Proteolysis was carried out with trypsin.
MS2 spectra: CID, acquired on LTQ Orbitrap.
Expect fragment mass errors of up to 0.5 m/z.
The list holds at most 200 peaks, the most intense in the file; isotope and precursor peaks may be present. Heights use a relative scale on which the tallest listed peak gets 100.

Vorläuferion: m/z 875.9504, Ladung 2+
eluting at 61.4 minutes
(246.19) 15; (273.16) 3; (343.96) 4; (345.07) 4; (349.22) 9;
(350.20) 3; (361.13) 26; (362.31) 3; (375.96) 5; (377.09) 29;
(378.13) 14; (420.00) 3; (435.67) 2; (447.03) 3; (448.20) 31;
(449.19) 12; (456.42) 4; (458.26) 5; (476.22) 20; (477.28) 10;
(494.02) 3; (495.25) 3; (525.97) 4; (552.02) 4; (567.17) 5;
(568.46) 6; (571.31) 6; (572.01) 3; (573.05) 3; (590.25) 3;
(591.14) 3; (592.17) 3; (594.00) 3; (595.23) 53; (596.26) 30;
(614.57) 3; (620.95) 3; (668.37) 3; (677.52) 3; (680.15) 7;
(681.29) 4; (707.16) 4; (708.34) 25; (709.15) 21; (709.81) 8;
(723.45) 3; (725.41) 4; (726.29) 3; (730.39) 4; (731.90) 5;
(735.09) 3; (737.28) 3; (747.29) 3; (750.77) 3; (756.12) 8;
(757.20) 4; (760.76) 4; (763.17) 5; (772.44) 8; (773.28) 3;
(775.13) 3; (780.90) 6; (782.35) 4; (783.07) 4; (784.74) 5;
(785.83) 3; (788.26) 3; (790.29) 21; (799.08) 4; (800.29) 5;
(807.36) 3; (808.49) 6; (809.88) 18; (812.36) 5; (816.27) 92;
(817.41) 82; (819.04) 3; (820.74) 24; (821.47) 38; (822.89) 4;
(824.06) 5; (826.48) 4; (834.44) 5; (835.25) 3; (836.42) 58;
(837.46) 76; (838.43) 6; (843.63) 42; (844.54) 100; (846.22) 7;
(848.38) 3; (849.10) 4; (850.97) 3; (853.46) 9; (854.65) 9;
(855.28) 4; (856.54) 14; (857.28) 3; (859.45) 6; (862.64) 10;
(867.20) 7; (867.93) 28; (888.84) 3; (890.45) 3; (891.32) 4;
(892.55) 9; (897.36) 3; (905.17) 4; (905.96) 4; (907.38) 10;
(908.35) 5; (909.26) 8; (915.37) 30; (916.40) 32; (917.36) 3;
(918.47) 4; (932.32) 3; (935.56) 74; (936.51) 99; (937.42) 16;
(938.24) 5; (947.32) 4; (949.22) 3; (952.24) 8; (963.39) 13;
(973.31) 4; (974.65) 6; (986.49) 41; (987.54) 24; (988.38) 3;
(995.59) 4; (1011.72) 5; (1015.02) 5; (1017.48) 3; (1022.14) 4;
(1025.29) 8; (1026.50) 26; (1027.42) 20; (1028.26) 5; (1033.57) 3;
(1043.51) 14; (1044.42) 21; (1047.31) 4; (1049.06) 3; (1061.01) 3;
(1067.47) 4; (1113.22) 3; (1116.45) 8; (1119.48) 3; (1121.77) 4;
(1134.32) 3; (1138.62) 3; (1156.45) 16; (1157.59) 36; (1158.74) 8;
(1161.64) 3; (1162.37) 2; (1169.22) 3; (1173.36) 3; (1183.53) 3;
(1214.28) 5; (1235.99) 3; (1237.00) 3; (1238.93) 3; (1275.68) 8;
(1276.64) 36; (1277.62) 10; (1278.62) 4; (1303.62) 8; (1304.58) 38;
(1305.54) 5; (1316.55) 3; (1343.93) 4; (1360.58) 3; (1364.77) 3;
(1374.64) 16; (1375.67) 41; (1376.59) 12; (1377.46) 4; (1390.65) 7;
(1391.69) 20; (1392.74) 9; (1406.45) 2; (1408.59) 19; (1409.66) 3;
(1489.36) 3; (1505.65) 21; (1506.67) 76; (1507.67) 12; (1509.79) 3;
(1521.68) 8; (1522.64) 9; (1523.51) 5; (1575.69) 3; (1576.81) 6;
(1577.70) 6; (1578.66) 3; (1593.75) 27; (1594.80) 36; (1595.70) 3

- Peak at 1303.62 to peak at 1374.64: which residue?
  The gap is 71.02, which matches alanine (A), residue mass 71.04.

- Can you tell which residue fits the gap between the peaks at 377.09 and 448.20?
  A residue mass of 71.04, that of alanine (A), matches the observed gap of 71.11.

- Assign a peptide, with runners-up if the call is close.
    [+229.1629]-FAFIQVPQDDDAR: 99%

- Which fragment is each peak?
  246.19,y(2)+
349.22,a(1)+
361.13,y(3)+
362.31,y(3)+ iso1
377.09,b(1)+
448.20,b(2)+
449.19,b(2)+ iso1
476.22,y(4)+
591.14,y(5)+
595.23,b(3)+
708.34,b(4)+
808.49,a(5)+
816.27,y(7)+
836.42,b(5)+
897.36,y(8)-H2O+
915.37,y(8)+
918.47,b(6)-NH3+
935.56,b(6)+
1043.51,y(9)+
1156.45,y(10)+
1275.68,b(9)+
1303.62,y(11)+
1374.64,y(12)+
1390.65,b(10)+
1505.65,b(11)+
1576.81,b(12)+
1577.70,b(12)+ iso1

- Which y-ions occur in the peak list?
  y2, y3, y4, y5, y7, y8, y9, y10, y11 and y12.